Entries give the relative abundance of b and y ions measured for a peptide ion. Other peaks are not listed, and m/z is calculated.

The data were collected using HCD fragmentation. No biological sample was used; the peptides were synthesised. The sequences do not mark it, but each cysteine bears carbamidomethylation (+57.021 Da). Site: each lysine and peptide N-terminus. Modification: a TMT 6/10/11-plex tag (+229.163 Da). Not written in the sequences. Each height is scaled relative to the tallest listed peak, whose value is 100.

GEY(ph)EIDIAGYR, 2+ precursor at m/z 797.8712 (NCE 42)
175.119 54 "y1" | 287.192 16 "b1" | 338.182 10 "y2" | 395.204 19 "y3" | 416.234 23 "b2"
466.241 18 "y4" | 579.325 100 "y5" | 659.264 12 "b3" | 694.352 10 "y6" | 788.307 34 "b4"
807.436 9 "y7" | 901.391 9 "b5" | 1016.418 54 "b6" | 1129.502 4 "b7" | 1200.539 2 "b8"

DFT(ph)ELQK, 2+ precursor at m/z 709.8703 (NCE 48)
345.197 100 "b1" | 376.276 40 "y1" | 492.266 16 "b2" | 504.334 17 "y2" | 617.418 11 "y3"
746.461 6 "y4"

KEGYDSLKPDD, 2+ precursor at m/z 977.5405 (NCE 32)
346.124 5 "y3" | 526.295 3 "b5 2+" | 569.811 1 "b6 2+" | 587.428 10 "b1" | 626.353 2 "b7 2+"
703.382 9 "y4" | 716.471 9 "b2" | 773.492 2 "b3" | 804.982 100 "b8 2+" | 816.466 3 "y5"
853.508 3 "b9 2+" | 903.498 24 "y6" | 911.022 73 "b10 2+" | 936.555 3 "b4" | 1018.525 2 "y7"
1051.582 31 "b5" | 1138.615 4 "b6" | 1238.610 4 "y9" | 1251.698 5 "b7" | 1608.956 1 "b8"

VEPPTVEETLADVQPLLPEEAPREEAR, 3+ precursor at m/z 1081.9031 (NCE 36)
175.119 19 "y1" | 246.156 36 "y2" | 329.239 41 "b1" | 375.199 9 "y3" | 379.201 7 "y6 2+"
414.720 22 "y7 2+" | 458.281 100 "b2" | 479.241 12 "y8 2+" | 504.241 4 "y4" | 555.334 9 "b3"
592.289 20 "y10 2+" | 648.831 7 "y11 2+" | 753.434 20 "b5" | 753.899 37 "y13 2+" | 757.395 6 "y6"
817.928 8 "y14 2+" | 828.432 11 "y7" | 852.503 34 "b6" | 867.463 79 "y15 2+" | 924.976 6 "y16 2+"
957.475 7 "y8" | 960.495 6 "y17 2+" | 981.545 19 "b7" | 1017.037 3 "y18 2+" | 1067.561 17 "y19 2+"
1086.517 1 "y9" | 1110.588 16 "b8" | 1132.082 8 "y20 2+" | 1183.570 32 "y10" | 1196.603 4 "y21 2+"
1211.636 12 "b9" | 1246.137 3 "y22 2+" | 1296.654 9 "y11" | 1324.720 6 "b10" | 1345.188 8 "y24 2+"
1393.714 54 "y25 2+" | 1395.757 4 "b11" | 1409.738 2 "y12" | 1435.255 2 "b24 2+" | 1458.235 8 "y26 2+"
1499.777 4 "b25 2+" | 1506.791 18 "y13" | 1510.784 22 "b12" | 1535.295 4 "b26 2+" | 1609.852 5 "b13"
1634.850 2 "y14" | 1733.918 8 "y15" | 1737.911 4 "b14" | 1848.945 1 "y16"

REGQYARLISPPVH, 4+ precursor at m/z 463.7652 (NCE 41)
156.077 100 "y1" | 193.639 2 "b1 2+" | 255.145 2 "y2" | 258.161 2 "b2 2+" | 286.671 2 "b3 2+"
350.701 3 "b4 2+" | 352.198 4 "y3" | 364.203 47 "b7 3+" | 386.271 1 "b1" | 401.898 10 "b8 3+"
432.232 4 "b5 2+" | 439.593 12 "b9 3+" | 449.251 7 "y4" | 467.751 5 "b6 2+" | 468.603 33 "b10 3+"
500.954 14 "b11 3+" | 533.305 3 "b12 3+" | 545.801 9 "b7 2+" | 566.328 1 "b13 3+" | 572.335 5 "b3"
602.343 4 "b8 2+" | 658.885 4 "b9 2+" | 702.401 7 "b10 2+"

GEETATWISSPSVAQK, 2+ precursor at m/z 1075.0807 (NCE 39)
376.276 63 "y1" | 416.234 34 "b2" | 504.334 46 "y2" | 545.277 57 "b3" | 575.371 81 "y3"
646.325 57 "b4" | 717.362 57 "b5" | 818.409 100 "b6" | 858.525 82 "y6" | 945.557 25 "y7"
1004.489 70 "b7" | 1032.589 75 "y8" | 1117.573 37 "b8" | 1145.673 31 "y9" | 1291.637 18 "b10"
1432.800 18 "y11"

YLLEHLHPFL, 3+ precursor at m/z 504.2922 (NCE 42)
132.102 5 "y1" | 279.170 17 "y2" | 376.223 9 "y3" | 393.234 56 "b1" | 443.255 64 "b5 2+"
499.797 7 "b6 2+" | 506.318 67 "b2" | 513.282 1 "y4" | 568.327 5 "b7 2+" | 619.402 39 "b3"
748.444 100 "b4" | 885.503 40 "b5" | 998.587 15 "b6"

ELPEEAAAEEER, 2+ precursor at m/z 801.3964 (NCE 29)
175.119 29 "y1" | 304.162 55 "y2" | 359.213 63 "b1" | 433.204 18 "y3" | 472.297 87 "b2"
562.247 2 "y4" | 565.752 3 "y10 2+" | 622.294 5 "y11 2+" | 633.284 2 "y5" | 698.392 13 "b4"
704.321 7 "y6" | 775.358 19 "y7" | 827.435 19 "b5" | 898.472 12 "b6" | 904.401 13 "y8"
969.509 14 "b7" | 1033.443 2 "y9" | 1040.546 11 "b8" | 1130.496 100 "y10" | 1169.589 20 "b9"
1243.580 35 "y11" | 1298.631 32 "b10" | 1427.674 18 "b11"